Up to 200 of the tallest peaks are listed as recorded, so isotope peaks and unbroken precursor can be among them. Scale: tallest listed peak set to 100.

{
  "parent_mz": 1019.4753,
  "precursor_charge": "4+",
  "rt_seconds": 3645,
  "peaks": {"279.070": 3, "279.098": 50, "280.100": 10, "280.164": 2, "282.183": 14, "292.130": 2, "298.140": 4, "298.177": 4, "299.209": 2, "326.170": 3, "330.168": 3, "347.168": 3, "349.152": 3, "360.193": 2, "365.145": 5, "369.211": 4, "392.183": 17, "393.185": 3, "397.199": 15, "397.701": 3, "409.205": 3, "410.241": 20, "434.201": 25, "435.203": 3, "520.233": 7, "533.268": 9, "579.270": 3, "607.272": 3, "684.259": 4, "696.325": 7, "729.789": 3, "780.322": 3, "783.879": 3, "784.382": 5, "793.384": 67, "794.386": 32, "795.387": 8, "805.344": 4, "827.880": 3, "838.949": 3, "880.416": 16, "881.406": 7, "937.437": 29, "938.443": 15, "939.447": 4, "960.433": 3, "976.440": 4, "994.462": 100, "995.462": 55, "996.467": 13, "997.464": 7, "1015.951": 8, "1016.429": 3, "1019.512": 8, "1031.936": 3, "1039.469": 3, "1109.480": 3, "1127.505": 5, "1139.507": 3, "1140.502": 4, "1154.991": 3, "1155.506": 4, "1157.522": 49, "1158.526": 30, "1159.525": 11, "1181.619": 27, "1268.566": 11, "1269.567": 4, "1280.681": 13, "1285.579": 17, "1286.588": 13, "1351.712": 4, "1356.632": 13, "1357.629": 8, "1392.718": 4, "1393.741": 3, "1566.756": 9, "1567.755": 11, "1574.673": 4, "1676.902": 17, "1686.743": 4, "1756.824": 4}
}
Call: DYLQSESC[Carbamidomethyl]SLSSEQHDITIDLSPLAQYGGSPYVSDGR
How sure: strong
Runners-up: none in contention
PTMs: carbamidomethylation on C8 | Monoisotopic mass: 4073.8436 Da | Precursor mass error: +7.0 ppm | Explained intensity: 82% | Measured neutral mass: 4073.872 Da
Annotated peaks: b2 279.098, b2 isotope 280.100, internal LSP-H2O 280.164, internal PLA 282.183, internal QY 292.130, internal LSP 298.177, internal DIT 330.168, y3 347.168, internal QYG 349.152, internal PYV 360.193, internal YGGS 365.145, internal SPLA 369.211, b3 392.183, b3 isotope 393.185, y7 2+ 397.199, y7 2+ isotope 397.701, internal PLAQ 410.241, y4 434.201, y4 isotope 435.203, y5 533.268, y11 2+ 579.270, b5 607.272, y6 696.325, y15 2+ 783.879, y15 2+ isotope 784.382, y7 793.384, y7 isotope 794.386, y7 2nd isotope 795.387, b7-H2O 805.344, y8 880.416, y9 937.437, y9 isotope 938.443, y9 2nd isotope 939.447, y10-H2O 976.440, y10 994.462, y10 isotope 995.462, y10 2nd isotope 996.467, y10 3rd isotope 997.464, b18-H2O 2+ 1031.936, y11-H2O 1139.507, y11-NH3 1140.502, b20 2+ 1154.991, y11 1157.522, y11 isotope 1158.526, y11 2nd isotope 1159.525, y12-NH3 1268.566, y12-NH3 isotope 1269.567, y12 1285.579, y12 isotope 1286.588, y13 1356.632, y13 isotope 1357.629, y15 1566.756, y15 isotope 1567.755

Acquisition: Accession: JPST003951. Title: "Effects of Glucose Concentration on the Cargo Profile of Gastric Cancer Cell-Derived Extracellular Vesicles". Species sampled: Mus musculus. Conditions of this sample: strain: GAN-KP gastric cancer cells; material: extracellular vesicles from conditioned medium. Enzymatic digestion was performed using trypsin. The measurements were made on Q Exactive.